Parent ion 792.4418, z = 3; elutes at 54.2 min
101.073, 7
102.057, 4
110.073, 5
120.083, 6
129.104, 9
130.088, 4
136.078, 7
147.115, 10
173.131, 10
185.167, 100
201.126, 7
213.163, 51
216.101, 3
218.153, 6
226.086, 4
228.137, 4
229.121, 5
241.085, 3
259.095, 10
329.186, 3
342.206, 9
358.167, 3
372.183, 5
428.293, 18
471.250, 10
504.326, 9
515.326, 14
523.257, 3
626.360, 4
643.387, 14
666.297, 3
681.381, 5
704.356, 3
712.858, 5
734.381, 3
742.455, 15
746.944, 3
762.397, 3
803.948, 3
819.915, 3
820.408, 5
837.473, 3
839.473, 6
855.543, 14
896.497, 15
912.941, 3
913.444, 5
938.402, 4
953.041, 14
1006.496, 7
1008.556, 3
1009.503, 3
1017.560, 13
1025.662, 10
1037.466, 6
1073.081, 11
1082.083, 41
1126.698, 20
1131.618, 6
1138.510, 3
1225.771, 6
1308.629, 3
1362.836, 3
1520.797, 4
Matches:
1) LVEELNADEHVTGILVQSPLAK - 99%
Calculated monoisotopic mass: 2374.2744 Da; Precursor error: +12.3 ppm; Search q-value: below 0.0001
Marked peaks:
| m/z | ion |
|---|---|
| 147.12 | y1+ |
| 218.15 | y2+ |
| 428.29 | y4+ |
| 515.33 | y5+ |
| 643.39 | y6+ |
| 742.46 | y7+ |
| 855.54 | y8+ |
| 1126.70 | y11+ |
| 1225.77 | y12+ |
| 1362.84 | y13+ |
| 803.95 | y15++ |
| 839.47 | y16++ |
| 896.50 | y17++ |
| 953.04 | y18++ |
| 1017.56 | y19++ |
| 1082.08 | y20++ |
| 1131.62 | y21++ |
| 213.16 | b2+ |
| 342.21 | b3+ |
| 471.25 | b4+ |
| 704.36 | b13++ |
| 129.10 | y1-H2O+ |
| 130.09 | y1-NH3+ |
| 201.13 | y2-NH3+ |
| 626.36 | y6-NH3+ |
| 504.33 | y10-H2O++ |
| 1008.56 | y19-H2O++ |
| 1073.08 | y20-H2O++ |
| 185.17 | a2+ |
| 216.10 | int(QS) |
| 228.14 | int(LN) |
| 229.12 | int(VE) |
| 241.09 | int(EE-H2O) |
| 259.10 | int(EE) |
| 358.17 | int(VEE) |
| 372.18 | int(EEL) |
| 101.07 | imm. Q |
| 102.06 | imm. E |
| 110.07 | imm. H |

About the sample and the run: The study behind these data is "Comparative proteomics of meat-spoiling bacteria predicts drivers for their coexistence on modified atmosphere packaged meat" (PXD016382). The sample: material: bacterial cells; medium: meat simulation medium; time: exponential growth phase. Protease: trypsin. Instrument and fragmentation method: Q Exactive HF-X, HCD.